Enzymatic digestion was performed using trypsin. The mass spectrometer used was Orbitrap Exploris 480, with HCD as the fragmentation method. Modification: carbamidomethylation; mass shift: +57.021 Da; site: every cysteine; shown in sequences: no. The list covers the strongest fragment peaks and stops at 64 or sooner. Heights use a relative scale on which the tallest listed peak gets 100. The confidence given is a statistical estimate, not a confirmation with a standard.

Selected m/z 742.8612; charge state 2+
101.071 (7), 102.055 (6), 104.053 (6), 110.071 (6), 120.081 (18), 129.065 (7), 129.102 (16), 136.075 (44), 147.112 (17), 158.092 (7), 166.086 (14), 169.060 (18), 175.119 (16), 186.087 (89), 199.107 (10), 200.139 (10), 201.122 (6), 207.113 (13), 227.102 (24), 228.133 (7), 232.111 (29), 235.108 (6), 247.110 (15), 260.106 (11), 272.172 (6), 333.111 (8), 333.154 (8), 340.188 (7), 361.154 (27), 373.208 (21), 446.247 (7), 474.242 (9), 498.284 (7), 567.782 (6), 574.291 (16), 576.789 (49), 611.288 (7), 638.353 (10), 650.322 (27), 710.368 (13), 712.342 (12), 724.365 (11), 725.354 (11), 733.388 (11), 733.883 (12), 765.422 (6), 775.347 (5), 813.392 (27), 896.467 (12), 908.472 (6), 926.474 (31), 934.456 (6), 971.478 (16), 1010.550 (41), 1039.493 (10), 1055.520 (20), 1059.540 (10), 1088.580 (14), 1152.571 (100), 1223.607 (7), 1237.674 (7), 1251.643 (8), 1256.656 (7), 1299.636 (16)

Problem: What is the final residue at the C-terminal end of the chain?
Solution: Arginine, symbol R.

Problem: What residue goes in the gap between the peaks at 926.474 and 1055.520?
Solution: The separation is 129.046, consistent with glutamate (E) at residue mass 129.043.

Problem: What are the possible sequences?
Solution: {"GQFPELTTCIYR": "99%"}

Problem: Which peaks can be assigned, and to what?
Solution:
y9: 1152.571
b2: 186.087
y9++: 576.789
imm. Y: 136.075
y7: 926.474
y6: 813.392
y10++: 650.322
int(PE): 227.102
y8: 1055.520
b2-NH3: 169.060
imm. F: 120.081
y1: 175.119
y10: 1299.636
y5: 712.342
int(PE-CO): 199.107
b3: 333.154
int(PEL): 340.188
imm. Q: 101.071
a2: 158.092
imm. E: 102.055
y9-H2O++: 567.782
y7-H2O: 908.472

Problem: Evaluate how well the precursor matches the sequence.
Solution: The calculated m/z equals 742.8638; accordingly, the error equals -3.4 ppm.